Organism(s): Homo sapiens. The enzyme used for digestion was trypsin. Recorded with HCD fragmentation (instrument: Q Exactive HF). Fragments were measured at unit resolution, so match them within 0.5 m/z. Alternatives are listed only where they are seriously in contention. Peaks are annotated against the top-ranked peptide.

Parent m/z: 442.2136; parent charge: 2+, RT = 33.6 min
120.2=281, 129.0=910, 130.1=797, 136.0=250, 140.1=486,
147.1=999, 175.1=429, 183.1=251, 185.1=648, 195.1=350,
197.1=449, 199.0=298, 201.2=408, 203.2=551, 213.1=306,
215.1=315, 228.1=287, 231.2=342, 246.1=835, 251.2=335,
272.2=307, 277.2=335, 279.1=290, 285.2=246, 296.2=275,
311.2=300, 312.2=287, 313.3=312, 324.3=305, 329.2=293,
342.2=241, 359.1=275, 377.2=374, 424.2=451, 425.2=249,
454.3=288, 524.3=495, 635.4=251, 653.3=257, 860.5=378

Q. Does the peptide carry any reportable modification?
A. Modifications to report: none.

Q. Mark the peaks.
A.
147.1,y1 +K
246.1,y2 +V
377.2,y3 +M
524.3,y4 +F
653.3,y5 +E
231.2,b2 +ET
228.1,y2-H2O
359.1,y3-H2O
213.1,b2-H2O
342.2,b3-H2O
203.2,a2
120.2,F immonium

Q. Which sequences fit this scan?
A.
1. ETEFMVK, probability 0.99

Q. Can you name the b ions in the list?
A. b2.

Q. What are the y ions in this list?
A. y1, y2, y3, y4 and y5.

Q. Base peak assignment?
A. At m/z 147.1: y1, corresponding to the last residue (K), charge 1+.

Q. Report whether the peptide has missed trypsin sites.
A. The peptide contains none.